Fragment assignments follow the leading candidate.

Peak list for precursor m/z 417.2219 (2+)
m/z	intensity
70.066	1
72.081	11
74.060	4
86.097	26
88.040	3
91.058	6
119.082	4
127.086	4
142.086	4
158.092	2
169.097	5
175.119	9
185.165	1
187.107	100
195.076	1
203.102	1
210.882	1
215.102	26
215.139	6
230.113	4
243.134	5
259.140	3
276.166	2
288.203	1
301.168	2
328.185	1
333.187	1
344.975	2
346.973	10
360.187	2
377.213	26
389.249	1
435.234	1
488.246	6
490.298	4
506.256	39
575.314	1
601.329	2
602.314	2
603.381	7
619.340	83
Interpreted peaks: imm(V) = 72.081, imm(T) = 74.060, imm(L/I) = 86.097, a1 = 88.040, y1-NH3 = 158.092, y1 = 175.119, a2 = 187.107, int TT = 203.102, b2 = 215.102, int LE-CO = 215.139, int LE = 243.134, y2-NH3 = 259.140, y2 = 276.166, y5-H2O^2 = 301.168, b3 = 328.185, y3-NH3 = 360.187, y3 = 377.213, y4-H2O = 488.246, y4 = 506.256, y5-H2O = 601.329, y5-NH3 = 602.314, y5 = 619.340
Assignment: DVLETTR
Match probability: 99%
Close rivals: n/a
Mods: none
Formula: C34H60N10O14
Theoretical neutral mass: 832.4290 Da
Precursor mass error: +0.2 ppm
Cleavages seen: 5 of 6
Protein: A-type ATP synthase subunit I (atpI, A0A060HN12)

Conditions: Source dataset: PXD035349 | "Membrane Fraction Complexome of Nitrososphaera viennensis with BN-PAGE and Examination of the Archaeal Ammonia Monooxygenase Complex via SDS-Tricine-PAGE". The sample was taken from Nitrososphaera viennensis EN76. The sample: strain: EN76; material: membrane fraction; medium: freshwater medium with ammonium chloride and pyruvate; setting: continuous bioreactor culture; extract: n-dodecyl-beta-D-maltoside solubilised membrane proteins, gel bands. Protease for the digest: trypsin. The measurements were made on Q Exactive HF. Fragment m/z values are singly charged equivalents where a charge could be assigned, and as recorded otherwise.